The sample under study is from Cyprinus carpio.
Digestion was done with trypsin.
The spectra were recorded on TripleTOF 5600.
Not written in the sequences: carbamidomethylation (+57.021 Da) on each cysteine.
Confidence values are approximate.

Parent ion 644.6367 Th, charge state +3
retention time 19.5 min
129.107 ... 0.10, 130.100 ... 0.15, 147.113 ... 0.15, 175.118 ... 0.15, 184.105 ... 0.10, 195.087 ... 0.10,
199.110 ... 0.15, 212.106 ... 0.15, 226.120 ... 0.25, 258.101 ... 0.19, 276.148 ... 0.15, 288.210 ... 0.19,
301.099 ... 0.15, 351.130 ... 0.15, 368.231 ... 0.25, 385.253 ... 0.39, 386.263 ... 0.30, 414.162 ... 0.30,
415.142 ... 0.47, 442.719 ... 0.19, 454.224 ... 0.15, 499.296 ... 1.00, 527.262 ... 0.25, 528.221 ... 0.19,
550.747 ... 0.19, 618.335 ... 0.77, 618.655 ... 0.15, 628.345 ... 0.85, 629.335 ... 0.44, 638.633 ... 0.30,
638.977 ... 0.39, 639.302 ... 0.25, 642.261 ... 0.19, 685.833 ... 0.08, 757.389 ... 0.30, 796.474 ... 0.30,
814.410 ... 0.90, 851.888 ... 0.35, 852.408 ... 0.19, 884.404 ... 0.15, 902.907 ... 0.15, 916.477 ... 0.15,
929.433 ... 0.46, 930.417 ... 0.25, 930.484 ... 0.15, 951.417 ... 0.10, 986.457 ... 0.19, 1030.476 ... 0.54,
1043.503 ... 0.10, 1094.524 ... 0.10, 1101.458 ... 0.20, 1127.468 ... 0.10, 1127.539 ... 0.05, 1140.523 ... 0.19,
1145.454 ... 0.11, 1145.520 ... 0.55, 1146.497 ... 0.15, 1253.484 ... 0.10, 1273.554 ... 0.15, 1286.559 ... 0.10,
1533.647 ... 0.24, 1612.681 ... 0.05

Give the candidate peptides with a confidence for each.
#1 QTSDLNKDTDGEENPLR - almost certain

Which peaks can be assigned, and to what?
| m/z | ion |
|---|---|
| 175.118 | y1 |
| 212.106 | b2-H2O |
| 368.231 | y3-NH3 |
| 385.253 | y3 |
| 414.162 | b4-H2O |
| 415.142 | b4-NH3 |
| 499.296 | y4 |
| 528.221 | b5-NH3 |
| 550.747 | b10-H2O^2 |
| 628.345 | y5 |
| 638.633 | precursor-H2O^3 |
| 642.261 | b6-NH3 |
| 757.389 | y6 |
| 814.410 | y7 |
| 851.888 | y15^2 |
| 884.404 | b8-H2O |
| 929.433 | y8 |
| 986.457 | b9-NH3 |
| 1030.476 | y9 |
| 1101.458 | b10-NH3 |
| 1145.520 | y10 |
| 1286.559 | b12-H2O |